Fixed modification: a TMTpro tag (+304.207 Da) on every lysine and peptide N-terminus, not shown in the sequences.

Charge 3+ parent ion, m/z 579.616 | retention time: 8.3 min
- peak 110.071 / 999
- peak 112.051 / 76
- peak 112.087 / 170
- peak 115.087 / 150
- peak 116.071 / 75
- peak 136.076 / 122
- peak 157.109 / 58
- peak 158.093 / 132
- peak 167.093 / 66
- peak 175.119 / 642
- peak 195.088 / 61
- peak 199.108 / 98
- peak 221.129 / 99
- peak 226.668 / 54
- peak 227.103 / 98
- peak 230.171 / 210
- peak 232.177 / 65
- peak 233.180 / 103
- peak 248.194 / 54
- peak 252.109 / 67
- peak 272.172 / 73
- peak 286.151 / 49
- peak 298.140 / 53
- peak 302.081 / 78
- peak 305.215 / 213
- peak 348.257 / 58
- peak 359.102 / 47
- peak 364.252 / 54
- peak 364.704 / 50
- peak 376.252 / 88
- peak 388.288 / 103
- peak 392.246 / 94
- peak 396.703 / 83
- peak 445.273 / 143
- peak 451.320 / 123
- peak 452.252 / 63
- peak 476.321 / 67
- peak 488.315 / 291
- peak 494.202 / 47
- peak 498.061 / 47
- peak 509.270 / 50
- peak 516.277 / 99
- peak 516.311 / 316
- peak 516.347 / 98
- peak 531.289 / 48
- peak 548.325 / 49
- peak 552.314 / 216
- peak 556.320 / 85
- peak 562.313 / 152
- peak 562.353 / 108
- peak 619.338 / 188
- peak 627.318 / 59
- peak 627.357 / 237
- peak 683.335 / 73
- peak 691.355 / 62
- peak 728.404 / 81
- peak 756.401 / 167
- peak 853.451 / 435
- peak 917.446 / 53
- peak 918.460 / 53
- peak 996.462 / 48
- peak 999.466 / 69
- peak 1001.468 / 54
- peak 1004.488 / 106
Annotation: imm. H 110.071, imm. R-NH3 112.087, y1-H2O 157.109, y1-NH3 158.093, y1 175.119, internal-PEA 298.140, tag ion 305.215, a1 364.252, b1 392.246, y5-CH4SO 556.320, b3-CH4SO 562.313, b4-CH4SO 619.338, y6-CH4SO 627.357, b4 683.335, y6 691.355, y7-CH4SO 756.401, y8-CH4SO 853.451, b6 917.446
Best hit: SM(+15.99)SGHPEAAQM(+15.99)VR
ID confidence: 90%
Mods: oxidation on M2 and oxidation on M11; Chemical formula: C64[13C]7H118N20[15N]2O24S2; Explained intensity: 48%; Bonds covered: 5 of 12; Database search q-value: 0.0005; From protein: Cytoskeleton-associated protein 5 (CKAP5, Q14008); Residues: 1469-1481; Observed mass: 1735.826 Da

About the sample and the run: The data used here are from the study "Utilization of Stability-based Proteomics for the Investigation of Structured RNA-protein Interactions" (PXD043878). Sample organism: Homo sapiens. Proteolysis: trypsin. Precursors were fragmented using HCD; instrument: Orbitrap Exploris 480.